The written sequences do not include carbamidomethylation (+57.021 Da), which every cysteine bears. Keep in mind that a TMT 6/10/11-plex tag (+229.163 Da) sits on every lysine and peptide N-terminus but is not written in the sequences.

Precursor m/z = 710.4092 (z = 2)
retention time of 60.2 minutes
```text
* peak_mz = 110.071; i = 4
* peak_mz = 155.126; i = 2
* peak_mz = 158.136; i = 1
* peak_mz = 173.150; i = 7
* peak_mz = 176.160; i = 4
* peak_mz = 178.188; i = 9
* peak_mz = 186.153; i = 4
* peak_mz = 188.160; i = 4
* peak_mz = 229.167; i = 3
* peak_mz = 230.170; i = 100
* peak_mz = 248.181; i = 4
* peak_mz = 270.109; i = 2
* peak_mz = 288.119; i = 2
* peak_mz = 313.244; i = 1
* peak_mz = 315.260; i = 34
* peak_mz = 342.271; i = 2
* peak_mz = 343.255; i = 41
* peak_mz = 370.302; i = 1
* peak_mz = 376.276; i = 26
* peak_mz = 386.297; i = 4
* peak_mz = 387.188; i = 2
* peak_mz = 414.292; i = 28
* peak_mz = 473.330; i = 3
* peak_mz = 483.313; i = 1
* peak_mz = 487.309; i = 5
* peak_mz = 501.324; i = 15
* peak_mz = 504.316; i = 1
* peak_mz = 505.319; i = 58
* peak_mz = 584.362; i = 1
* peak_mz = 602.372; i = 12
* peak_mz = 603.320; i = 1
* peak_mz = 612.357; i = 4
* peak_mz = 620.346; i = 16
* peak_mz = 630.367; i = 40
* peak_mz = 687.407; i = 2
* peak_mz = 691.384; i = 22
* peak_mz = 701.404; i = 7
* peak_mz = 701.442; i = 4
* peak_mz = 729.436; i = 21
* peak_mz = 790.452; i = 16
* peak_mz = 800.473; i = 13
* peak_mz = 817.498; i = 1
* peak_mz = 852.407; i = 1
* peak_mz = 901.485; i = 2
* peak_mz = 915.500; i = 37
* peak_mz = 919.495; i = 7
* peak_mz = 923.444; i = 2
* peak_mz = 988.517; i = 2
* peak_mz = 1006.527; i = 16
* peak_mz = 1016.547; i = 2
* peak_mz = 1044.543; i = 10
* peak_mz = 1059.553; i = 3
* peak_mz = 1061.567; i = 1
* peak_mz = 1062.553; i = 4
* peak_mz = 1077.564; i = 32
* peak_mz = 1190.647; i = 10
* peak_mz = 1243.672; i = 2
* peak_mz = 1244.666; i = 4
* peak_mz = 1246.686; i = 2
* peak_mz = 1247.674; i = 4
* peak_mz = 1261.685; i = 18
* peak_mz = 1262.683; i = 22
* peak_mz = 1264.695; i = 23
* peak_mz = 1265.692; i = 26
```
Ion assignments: 376.276 (y1 +K), 505.319 (y2 +E), 620.346 (y3 +D), 691.384 (y4 +A), 790.452 (y5 +V), 919.495 (y6 +E), 1006.527 (y7 +S), 1077.564 (y8 +A), 343.255 (b1 +I), 414.292 (b2 +A), 501.324 (b3 +S), 630.367 (b4 +E), 729.436 (b5 +V), 800.473 (b6 +A), 915.500 (b7 +D), 1044.543 (b8 +E), 487.309 (y2-H2O), 603.320 (y3-NH3), 901.485 (y6-H2O), 988.517 (y7-H2O), 1059.553 (y8-H2O), 483.313 (b3-H2O), 612.357 (b4-H2O), 315.260 (a1), 386.297 (a2), 473.330 (a3), 602.372 (a4), 701.442 (a5), 1016.547 (a8), 701.404 (precursor-H2O^2), 270.109 (int(ASE-H2O)), 288.119 (int(ASE)), 387.188 (int(ASEV)), 230.170 (intact tag)
Peptide call: IASEVADEK, high
Modifications: only the fixed ones | Error: +1.1 ppm | Intensity explained: 78% | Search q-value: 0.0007 | Source protein: Glycerol-3-phosphate dehydrogenase [NAD(+)], cytoplasmic (GPD1, P21695) | Position in protein: 152-160 | Taxon: Homo sapiens | Cleavage: one end was not made by the enzyme | Residues whose order the peaks leave open: none

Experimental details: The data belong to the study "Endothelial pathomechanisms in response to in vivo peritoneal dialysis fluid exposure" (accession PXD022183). The sample was obtained from Homo sapiens. The protein sample was treated with trypsin for digestion. Recorded with HCD fragmentation (instrument: Q Exactive).